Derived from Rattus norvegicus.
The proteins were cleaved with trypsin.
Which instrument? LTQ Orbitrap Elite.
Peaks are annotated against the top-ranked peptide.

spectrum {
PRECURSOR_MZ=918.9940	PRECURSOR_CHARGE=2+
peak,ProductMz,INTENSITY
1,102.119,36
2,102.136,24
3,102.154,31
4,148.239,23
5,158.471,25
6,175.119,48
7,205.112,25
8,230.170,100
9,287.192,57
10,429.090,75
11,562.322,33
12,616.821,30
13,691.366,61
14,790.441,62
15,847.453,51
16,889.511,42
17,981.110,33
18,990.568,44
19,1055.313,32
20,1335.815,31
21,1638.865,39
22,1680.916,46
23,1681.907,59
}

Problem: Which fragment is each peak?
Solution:
- 230.170: intact tag
- 790.441: b5
- 691.366: b4
- 287.192: b1
- 847.453: y7
- 175.119: y1
- 990.568: b7
- 889.511: b6
- 562.322: b3

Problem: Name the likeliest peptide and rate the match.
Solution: {"(tmt)-GFQEVVTPNIFNSR": "firm"}

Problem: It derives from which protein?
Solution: Threonine--tRNA ligase 1, cytoplasmic (Tars1, Q5XHY5), residues 340 to 353; it is shared, with other genes numbering 1.

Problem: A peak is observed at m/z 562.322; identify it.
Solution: m/z 562.322, ion b3, the first 3 residues (GFQ), charge 1+.

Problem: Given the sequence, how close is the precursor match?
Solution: Theoretical m/z = 918.9939, thus error = +0.1 ppm.

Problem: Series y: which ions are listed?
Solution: y1 and y7.